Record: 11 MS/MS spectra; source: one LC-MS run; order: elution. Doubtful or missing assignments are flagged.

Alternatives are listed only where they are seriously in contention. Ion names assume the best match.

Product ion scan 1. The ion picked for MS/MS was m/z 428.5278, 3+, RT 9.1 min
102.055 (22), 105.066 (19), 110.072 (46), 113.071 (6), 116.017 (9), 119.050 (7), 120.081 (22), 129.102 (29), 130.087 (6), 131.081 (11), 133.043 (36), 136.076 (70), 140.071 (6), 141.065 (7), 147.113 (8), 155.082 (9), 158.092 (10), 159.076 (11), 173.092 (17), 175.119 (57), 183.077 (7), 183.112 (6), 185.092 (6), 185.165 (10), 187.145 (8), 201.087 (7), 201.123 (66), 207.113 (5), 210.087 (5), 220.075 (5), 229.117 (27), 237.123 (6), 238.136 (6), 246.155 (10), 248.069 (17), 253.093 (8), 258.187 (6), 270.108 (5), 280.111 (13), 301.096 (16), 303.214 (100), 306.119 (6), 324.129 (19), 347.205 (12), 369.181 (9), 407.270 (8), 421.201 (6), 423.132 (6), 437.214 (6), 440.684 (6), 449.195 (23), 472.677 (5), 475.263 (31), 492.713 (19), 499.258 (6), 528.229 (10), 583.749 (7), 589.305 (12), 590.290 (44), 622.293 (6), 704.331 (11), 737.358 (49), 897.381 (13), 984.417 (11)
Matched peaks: 303.214 y2, 201.123 a2, 175.119 y1, 737.358 y6, 590.290 y5, 133.043 imm(C(cam)), 475.263 y4, 229.117 b2, 449.195 y7^2, 120.081 imm(F), 102.055 imm(E), 492.713 y8^2, 248.069 internal SC[Carbamidomethyl], 173.092 internal EA-CO, 897.381 y7, 159.076 internal AS, 131.081 internal AS-CO, 984.417 y8, 158.092 y1-NH3, 528.229 y9^2, 369.181 y6^2, 583.749 y10-H2O^2, 183.077 internal EA-H2O, 201.087 internal EA, 141.065 internal AS-H2O, 440.684 y7-NH3^2, 238.136 y4^2, 423.132 internal C[Carbamidomethyl]FD, 220.075 internal SC[Carbamidomethyl]-CO
Rank 1: VEASC[Carbamidomethyl]FDGN[Deamidated]KR
Confidence: 99%

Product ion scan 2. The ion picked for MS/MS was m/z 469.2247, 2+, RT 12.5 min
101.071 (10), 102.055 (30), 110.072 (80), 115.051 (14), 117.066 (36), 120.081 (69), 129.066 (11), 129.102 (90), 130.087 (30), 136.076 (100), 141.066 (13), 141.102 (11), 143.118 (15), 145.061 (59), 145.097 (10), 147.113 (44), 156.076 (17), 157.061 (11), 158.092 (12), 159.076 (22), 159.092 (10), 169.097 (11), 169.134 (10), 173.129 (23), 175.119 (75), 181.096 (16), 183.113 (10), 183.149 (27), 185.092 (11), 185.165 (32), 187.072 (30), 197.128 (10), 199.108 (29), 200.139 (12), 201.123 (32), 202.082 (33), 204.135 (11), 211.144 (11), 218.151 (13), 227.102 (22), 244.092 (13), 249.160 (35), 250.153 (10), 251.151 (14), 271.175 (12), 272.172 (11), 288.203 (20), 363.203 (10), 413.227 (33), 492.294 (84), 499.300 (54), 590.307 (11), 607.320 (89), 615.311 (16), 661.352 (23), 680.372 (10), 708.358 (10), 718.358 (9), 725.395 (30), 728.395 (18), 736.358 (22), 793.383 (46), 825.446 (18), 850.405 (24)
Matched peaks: 607.320 y5, 492.294 y4, 175.119 y1, 120.081 imm(F), 145.061 b2, 793.383 y7, 117.066 a2, 202.082 b3, 102.055 imm(E), 850.405 y8, 736.358 y6, 288.203 y2, 244.092 internal GGE, 271.175 y2-NH3, 158.092 y1-NH3, 718.358 y6-H2O
Rank 1: SGGEDGFIR
Confidence: 90%

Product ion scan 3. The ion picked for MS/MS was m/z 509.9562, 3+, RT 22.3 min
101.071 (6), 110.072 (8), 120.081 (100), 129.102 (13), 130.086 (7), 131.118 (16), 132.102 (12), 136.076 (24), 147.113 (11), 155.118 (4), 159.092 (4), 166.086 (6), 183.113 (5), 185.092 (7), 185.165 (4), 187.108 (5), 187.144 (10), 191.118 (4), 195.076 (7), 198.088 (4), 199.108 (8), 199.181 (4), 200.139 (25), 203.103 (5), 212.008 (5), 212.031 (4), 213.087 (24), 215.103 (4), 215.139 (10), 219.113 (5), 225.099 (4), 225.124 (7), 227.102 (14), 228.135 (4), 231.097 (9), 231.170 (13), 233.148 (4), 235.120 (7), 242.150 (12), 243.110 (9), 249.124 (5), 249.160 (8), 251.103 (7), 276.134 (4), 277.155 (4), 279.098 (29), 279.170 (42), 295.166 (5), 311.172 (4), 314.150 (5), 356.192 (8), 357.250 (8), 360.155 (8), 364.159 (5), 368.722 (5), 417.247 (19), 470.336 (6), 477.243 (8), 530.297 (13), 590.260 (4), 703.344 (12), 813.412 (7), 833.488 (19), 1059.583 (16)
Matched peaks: 417.247 y7^2, 833.488 y7, 1059.583 y9, 129.102 y1-H2O, 530.297 y9^2, 242.150 b2, 703.344 internal PEPHEL, 147.113 y1, 110.072 imm(H), 356.192 b3, 357.250 y3, 477.243 internal PHEL, 130.086 y1-NH3, 225.124 b2-NH3, 101.071 imm(Q), 470.336 y4, 368.722 y6^2, 364.159 internal EPH, 590.260 internal PEPHE
Rank 1: IQNIPEPHELPLK
Confidence: 99%

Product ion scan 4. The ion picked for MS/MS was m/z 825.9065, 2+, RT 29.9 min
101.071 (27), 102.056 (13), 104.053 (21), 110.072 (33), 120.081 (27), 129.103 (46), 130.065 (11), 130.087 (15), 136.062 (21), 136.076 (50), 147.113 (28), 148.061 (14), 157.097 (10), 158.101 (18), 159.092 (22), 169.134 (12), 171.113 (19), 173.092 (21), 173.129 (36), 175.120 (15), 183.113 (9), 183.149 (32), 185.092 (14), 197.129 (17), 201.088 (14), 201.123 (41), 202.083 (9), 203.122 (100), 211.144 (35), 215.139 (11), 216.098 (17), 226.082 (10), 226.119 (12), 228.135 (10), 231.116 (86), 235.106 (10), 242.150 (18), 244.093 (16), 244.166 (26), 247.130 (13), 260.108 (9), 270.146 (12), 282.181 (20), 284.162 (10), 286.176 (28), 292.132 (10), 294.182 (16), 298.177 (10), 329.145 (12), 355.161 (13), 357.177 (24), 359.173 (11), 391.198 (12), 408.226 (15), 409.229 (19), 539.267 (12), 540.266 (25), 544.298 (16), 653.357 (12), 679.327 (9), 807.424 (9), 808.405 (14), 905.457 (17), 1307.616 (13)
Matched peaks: 203.122 a2, 231.116 b2, 136.076 imm(Y), 357.177 internal IGAD, 104.053 imm(M), 242.150 internal IGA, 244.093 internal GAD, 544.298 y5, 148.061 y1, 1307.616 y12, 102.056 imm(E), 247.130 y2, 298.177 internal PVT
Rank 1: MVIGADYDNKPVTVE
Confidence: 70%

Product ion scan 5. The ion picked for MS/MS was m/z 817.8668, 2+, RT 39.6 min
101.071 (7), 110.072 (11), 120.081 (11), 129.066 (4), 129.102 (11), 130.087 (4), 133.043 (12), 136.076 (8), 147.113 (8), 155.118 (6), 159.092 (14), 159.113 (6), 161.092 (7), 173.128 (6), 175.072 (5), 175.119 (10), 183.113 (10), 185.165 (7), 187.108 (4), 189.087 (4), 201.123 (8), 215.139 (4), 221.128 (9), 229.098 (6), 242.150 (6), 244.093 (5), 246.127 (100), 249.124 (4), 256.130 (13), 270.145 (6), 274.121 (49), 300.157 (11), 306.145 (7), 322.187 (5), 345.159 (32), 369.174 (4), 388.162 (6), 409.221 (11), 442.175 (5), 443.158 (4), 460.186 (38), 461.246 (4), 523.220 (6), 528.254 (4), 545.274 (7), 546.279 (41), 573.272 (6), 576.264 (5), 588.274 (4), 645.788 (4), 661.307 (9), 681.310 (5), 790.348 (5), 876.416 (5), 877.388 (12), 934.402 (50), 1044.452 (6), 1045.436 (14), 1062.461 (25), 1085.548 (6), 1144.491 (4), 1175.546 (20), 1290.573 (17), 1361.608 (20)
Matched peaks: 246.127 a2, 934.402 y8, 274.121 b2, 546.279 y4, 460.186 b4, 345.159 b3, 1062.461 y9, 1361.608 y12, 1175.546 y10, 1290.573 y11, 1045.436 y9-NH3, 133.043 a1, 877.388 y7, 110.072 imm(H), 409.221 y3, 120.081 imm(F), 300.157 internal LAD, 175.119 y1, 661.307 y5, 101.071 imm(Q), 545.274 a5, 573.272 b5, 523.220 y9-NH3^2, 1044.452 y9-H2O, 242.150 internal LQ, 790.348 y6, 442.175 b4-H2O, 681.310 y12^2, 322.187 y2, 588.274 y10^2, 645.788 y11^2
Rank 1: C[Carbamidomethyl]LADLQGSEDHSFR
Confidence: 99%

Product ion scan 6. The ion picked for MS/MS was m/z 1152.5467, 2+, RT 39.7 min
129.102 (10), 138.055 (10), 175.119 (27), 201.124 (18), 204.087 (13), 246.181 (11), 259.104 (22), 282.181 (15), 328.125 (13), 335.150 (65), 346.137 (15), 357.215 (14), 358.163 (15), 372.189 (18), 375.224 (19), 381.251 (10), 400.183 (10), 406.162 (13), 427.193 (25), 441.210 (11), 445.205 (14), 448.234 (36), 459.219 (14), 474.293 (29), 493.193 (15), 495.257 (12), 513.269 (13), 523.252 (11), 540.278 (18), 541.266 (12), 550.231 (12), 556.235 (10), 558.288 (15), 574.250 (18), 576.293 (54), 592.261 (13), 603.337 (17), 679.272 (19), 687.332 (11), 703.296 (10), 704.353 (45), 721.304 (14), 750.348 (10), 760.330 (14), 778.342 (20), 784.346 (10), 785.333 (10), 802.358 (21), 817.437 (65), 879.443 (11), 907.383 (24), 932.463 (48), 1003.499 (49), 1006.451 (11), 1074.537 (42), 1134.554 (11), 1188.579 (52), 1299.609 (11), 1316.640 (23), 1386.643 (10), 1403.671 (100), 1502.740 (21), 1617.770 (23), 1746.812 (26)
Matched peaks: 1403.671 y12, 335.150 y2, 817.437 y6, 576.293 y4, 1188.579 y10, 1003.499 y8, 932.463 y7, 704.353 y5, 1074.537 y9, 448.234 y3, 175.119 y1, 1746.812 y15, 1617.770 y14, 1316.640 y11, 259.104 internal SGN, 802.358 b8, 1502.740 y13, 201.124 b2, 372.189 b4, 540.278 b6-H2O, 558.288 b6, 346.137 internal SGNS, 459.219 b5, 541.266 b6-NH3, 1299.609 y11-NH3, 441.210 b5-H2O, 687.332 b7, 1386.643 y12-NH3, 784.346 b8-H2O, 785.333 b8-NH3
Rank 1: LSGNSVEDVSQNAADLQQIC[Carbamidomethyl]R
Confidence: 99%

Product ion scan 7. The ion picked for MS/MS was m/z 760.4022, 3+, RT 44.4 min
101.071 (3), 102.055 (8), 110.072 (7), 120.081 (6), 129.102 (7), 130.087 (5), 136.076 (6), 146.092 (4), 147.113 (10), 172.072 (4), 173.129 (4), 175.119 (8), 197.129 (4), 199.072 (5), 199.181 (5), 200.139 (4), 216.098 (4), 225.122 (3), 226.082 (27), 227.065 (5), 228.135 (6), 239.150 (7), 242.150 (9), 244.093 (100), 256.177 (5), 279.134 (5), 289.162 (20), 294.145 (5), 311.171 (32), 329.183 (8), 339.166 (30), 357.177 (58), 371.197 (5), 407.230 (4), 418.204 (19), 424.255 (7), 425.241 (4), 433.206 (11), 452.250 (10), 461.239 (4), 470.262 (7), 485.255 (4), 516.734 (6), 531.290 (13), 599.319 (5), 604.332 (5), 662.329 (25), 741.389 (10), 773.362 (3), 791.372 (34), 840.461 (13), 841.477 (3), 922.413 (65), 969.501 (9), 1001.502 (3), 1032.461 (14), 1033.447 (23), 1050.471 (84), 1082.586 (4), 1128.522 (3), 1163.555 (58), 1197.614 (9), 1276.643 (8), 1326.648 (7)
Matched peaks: 840.461 b8, 741.389 y6, 147.113 y1, 1197.614 b11, 969.501 b9, 102.055 imm(E), 129.102 y1-H2O, 110.072 imm(H), 239.150 b2-NH3, 1326.648 b12, 120.081 b2-NH3^2, 371.197 y6^2, 256.177 b2, 604.332 y5, 130.087 y1-NH3, 1082.586 b10, 485.255 b9^2, 1001.502 b18-H2O^2
Rank 1: VRPGITTDELDEIVHNETIK
Confidence: 90%

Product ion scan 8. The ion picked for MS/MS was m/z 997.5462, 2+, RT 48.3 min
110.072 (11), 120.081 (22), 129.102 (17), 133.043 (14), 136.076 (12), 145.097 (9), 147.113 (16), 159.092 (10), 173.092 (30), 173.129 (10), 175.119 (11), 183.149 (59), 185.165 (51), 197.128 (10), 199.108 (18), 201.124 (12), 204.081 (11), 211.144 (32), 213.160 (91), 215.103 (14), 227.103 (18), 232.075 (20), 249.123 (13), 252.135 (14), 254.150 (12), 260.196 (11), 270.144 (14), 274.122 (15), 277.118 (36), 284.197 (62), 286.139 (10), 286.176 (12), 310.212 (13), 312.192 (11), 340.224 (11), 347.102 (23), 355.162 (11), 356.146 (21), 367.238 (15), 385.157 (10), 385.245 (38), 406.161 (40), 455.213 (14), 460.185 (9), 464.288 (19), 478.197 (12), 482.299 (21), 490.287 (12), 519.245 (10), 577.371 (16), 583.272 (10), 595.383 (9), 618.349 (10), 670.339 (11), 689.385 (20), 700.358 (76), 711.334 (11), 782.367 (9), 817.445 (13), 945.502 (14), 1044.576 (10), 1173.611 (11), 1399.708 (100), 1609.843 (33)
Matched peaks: 1399.708 y12, 213.160 b2, 700.358 y12^2, 284.197 b3, 183.149 internal PI-CO, 185.165 a2, 385.245 b4, 1609.843 y14, 211.144 internal PI, 173.092 internal AT, 356.146 internal PEE, 482.299 b5, 689.385 y6, 464.288 b5-H2O, 227.103 internal PE, 199.108 internal TP, 129.102 y1-H2O, 147.113 y1, 577.371 b6-H2O, 367.238 b4-H2O, 455.213 internal PEEV, 252.135 internal ATP-H2O, 945.502 y8, 270.144 internal ATP, 817.445 y7, 286.176 internal LAT, 490.287 y4, 260.196 y2, 312.192 internal TPI, 1173.611 y10, 711.334 internal PEEVQQ, 1044.576 y9, 583.272 internal PEEVQ, 618.349 y5, 595.383 b6, 145.097 internal AT-CO
Rank 1: VLATPIPEEVQQAQTEIK
Confidence: 99%

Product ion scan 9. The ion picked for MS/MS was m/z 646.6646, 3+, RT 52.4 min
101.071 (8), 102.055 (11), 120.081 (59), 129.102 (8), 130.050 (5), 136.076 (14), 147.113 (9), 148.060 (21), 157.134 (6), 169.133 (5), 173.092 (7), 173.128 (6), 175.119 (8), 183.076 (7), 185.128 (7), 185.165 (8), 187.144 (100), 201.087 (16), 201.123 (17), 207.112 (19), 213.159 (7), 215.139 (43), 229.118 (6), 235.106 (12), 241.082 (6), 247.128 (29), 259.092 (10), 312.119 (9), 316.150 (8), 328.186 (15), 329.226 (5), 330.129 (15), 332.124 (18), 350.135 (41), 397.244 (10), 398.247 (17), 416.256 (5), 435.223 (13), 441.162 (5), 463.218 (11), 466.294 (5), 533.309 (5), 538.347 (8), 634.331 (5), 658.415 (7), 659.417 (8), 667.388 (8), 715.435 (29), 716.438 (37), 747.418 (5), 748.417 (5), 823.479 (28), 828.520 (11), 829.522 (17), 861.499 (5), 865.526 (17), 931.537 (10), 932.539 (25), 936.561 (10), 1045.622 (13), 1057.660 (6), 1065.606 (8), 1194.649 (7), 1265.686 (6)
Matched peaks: 187.144 a2, 215.139 b2, 823.479 y7, 330.129 internal EAE, 102.055 imm(E), 936.561 y8, 312.119 internal EAE-H2O, 667.388 y5, 175.119 y1, 1065.606 y9, 538.347 y4, 1194.649 y10, 1265.686 y11, 533.309 y9^2
Rank 1: TIEAEEAEEIGVEHLLR
Confidence: 99%

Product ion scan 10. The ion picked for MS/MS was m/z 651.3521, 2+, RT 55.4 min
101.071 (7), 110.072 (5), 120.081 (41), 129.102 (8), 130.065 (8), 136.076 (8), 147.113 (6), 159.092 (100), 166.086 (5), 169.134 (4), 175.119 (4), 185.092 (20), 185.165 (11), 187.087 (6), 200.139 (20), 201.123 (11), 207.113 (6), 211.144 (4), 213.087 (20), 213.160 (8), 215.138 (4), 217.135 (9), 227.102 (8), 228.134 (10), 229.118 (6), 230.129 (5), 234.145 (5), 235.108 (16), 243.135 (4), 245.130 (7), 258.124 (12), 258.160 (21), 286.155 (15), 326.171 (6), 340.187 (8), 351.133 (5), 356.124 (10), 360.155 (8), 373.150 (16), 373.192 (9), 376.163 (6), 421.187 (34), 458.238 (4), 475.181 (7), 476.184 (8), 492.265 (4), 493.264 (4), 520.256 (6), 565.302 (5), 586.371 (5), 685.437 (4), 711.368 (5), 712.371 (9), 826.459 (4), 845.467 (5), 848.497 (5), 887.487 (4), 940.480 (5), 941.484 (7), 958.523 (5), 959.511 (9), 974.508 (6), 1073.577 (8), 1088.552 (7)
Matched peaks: 200.139 y2-H2O, 213.087 b2-H2O, 201.123 y2-NH3, 129.102 y1-H2O, 941.484 y9-NH3, 326.171 b3-H2O, 147.113 y1, 958.523 y9, 887.487 y8
Rank 1: ETLAEELINAAK
Confidence: 70%

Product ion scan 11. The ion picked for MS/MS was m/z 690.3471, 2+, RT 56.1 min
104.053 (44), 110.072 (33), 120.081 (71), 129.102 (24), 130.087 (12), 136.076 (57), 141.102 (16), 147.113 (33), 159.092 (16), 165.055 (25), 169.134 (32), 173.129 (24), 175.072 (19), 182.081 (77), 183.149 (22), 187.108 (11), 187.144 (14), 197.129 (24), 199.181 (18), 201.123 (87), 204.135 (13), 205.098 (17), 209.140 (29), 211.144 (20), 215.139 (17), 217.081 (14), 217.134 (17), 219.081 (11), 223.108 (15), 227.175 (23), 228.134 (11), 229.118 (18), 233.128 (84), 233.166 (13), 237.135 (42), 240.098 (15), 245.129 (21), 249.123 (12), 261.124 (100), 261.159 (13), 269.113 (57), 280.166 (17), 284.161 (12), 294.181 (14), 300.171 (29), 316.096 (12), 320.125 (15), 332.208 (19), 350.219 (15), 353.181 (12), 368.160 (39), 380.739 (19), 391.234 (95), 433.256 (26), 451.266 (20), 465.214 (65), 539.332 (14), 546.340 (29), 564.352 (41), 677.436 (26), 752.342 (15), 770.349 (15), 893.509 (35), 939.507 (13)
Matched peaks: 182.081 y1, 136.076 imm(Y), 269.113 y2, 104.053 imm(M), 237.135 b2, 564.352 b5, 893.509 b8, 110.072 imm(H), 546.340 b5-H2O, 209.140 a2, 677.436 b6, 433.256 b4-H2O, 451.266 b4, 380.739 b7-H2O^2, 332.208 b3-H2O, 350.219 b3
Rank 1: HVLTILTDMSSY
Confidence: 99%

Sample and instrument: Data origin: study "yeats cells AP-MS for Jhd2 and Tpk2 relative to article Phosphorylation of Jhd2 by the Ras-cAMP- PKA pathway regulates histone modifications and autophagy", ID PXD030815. Species: Saccharomyces cerevisiae. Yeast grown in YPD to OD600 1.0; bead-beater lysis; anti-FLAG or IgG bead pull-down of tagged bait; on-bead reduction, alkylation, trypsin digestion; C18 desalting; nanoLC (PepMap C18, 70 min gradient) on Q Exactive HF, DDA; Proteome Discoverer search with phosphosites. enzyme=trypsin. Precursors were fragmented using HCD; instrument: Q Exactive HF.